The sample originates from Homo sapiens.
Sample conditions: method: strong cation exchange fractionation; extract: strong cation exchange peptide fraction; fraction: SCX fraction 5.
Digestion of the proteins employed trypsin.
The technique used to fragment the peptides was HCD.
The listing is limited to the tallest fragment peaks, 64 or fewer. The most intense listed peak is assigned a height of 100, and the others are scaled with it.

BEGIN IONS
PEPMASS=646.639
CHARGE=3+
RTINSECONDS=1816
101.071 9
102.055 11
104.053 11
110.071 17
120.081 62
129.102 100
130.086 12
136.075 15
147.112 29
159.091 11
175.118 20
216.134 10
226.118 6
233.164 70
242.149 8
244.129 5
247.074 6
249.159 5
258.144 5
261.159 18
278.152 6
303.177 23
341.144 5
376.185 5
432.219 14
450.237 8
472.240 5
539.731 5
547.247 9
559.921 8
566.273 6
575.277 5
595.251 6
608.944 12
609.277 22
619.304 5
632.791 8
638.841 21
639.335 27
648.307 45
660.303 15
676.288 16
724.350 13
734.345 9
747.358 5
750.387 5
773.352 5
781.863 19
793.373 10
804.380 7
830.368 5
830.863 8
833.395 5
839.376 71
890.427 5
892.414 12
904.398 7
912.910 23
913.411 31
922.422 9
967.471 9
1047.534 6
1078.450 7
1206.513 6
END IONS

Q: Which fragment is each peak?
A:
175.118: y1
303.177: y2
432.219: y3
547.247: y4
676.288: y5
804.380: y6
1078.450: y8
539.731: y8++
1206.513: y9
660.303: y10++
724.350: y11++
781.863: y12++
839.376: y13++
559.921: y13+++
912.910: y14++
608.944: y14+++
261.159: b2
376.185: b3
619.304: b5
595.251: y9-NH3++
773.352: y12-NH3++
830.368: y13-H2O++
830.863: y13-NH3++
904.398: y14-NH3++
233.164: a2
216.134: internal-DK-CO
242.149: internal-LQ
244.129: internal-DK
258.144: internal-KE
472.240: internal-DDKL
101.071: Imm-Q
102.055: Imm-E
120.081: Imm-F
609.277: y14+++ 13C
913.411: y14++ 13C

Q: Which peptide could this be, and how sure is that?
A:
  LFDDKLQNC(cam)KEDEQR	99%